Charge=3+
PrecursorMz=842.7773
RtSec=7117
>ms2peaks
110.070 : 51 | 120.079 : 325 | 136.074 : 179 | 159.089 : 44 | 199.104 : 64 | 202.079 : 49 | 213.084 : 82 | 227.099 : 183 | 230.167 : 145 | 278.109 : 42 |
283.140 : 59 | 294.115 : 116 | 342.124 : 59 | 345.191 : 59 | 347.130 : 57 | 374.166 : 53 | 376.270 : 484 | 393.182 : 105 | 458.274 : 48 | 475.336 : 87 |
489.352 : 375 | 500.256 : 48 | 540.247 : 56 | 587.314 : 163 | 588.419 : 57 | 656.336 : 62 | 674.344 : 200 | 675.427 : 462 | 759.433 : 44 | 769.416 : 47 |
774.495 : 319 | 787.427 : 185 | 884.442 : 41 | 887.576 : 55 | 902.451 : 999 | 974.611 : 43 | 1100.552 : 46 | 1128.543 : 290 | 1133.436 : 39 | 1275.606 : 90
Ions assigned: {"376.270": "y1", "489.352": "y2", "675.427": "y3", "774.495": "y4", "887.576": "y5", "974.611": "y6", "345.191": "b1", "458.274": "b2", "587.314": "b3", "674.344": "b4", "787.427": "b5", "902.451": "b6", "1128.543": "b8", "1275.606": "b9", "656.336": "b4-H2O", "769.416": "b5-H2O", "884.442": "b6-H2O", "759.433": "a5", "1100.552": "a8", "199.104": "int PE-CO", "202.079": "int NS", "213.084": "int DP", "227.099": "int PE", "278.109": "int YN", "342.124": "int DPE", "374.166": "int PEF", "120.079": "immonium F", "136.074": "immonium Y", "159.089": "immonium W", "230.167": "tag ion"}
Putative peptide: [TMT6plex]-DLESIDPEFYNSIVWIK[TMT6plex] (confident, 99%)
Modified residues: a TMT 6/10/11-plex tag on the N-terminus and a TMT 6/10/11-plex tag on K17; Monoisotopic mass: 2525.3459 Da; Mass error: -14.2 ppm; Share of listed intensity explained: 89%; Cleavages seen: 14 of 16; Protein match: NEDD4-like E3 ubiquitin-protein ligase WWP2 (Wwp2, Q9DBH0); Location: 643-659; Taxon: Mus musculus; Order not fixed by the main ion series: P7-E8, Y10-N11

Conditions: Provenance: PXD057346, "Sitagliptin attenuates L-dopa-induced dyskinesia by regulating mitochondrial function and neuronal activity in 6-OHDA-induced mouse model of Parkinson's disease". The biological material was derived from Mus musculus. The protein sample was treated with trypsin for digestion. Measured on Orbitrap Exploris 240 (HCD).